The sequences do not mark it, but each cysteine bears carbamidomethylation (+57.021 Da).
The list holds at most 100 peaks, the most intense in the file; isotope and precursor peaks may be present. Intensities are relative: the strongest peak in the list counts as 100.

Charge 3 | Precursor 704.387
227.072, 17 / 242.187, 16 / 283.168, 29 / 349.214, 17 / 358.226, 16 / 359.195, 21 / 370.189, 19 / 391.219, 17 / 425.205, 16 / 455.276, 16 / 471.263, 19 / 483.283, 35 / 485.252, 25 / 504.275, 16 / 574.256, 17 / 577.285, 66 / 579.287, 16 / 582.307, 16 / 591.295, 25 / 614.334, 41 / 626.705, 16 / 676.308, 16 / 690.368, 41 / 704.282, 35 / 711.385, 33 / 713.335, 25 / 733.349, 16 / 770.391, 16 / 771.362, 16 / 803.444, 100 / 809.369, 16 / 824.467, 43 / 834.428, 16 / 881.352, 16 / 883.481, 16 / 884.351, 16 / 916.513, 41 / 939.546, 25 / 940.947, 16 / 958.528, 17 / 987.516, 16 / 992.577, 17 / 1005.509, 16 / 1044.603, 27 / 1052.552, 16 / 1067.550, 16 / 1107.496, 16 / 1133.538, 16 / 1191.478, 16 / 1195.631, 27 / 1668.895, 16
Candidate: VIAAQMPIDQQILIAEETK [probable, 90%]
Elemental formula: C93H159N23O30S; Monoisotopic mass: 2110.1344 Da; Matched intensity: 35%; Bonds covered: 8 of 18; From protein: Tegument antigen (D915_001367, A0A4E0RX67); Residues: 90-108; Measured neutral mass: 2110.139 Da; Residues the ladder does not order: V1-M6, D9-Q10, A15-K19
Annotation: y3-H2O = 359.195, y5 = 577.285, b6 = 614.334, y6 = 690.368, b7 = 711.385, y7 = 803.444, b8 = 824.467, y9 = 1044.603, b10 = 1067.550, b11 = 1195.631

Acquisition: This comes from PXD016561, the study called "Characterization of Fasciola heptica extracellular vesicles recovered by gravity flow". The sample was obtained from Fasciola hepatica. Conditions of this sample: material: extracellular vesicles from excretory-secretory products; time: adult stage, 5 h culture; extract: gravity flow dialysis isolation. The protease used was trypsin.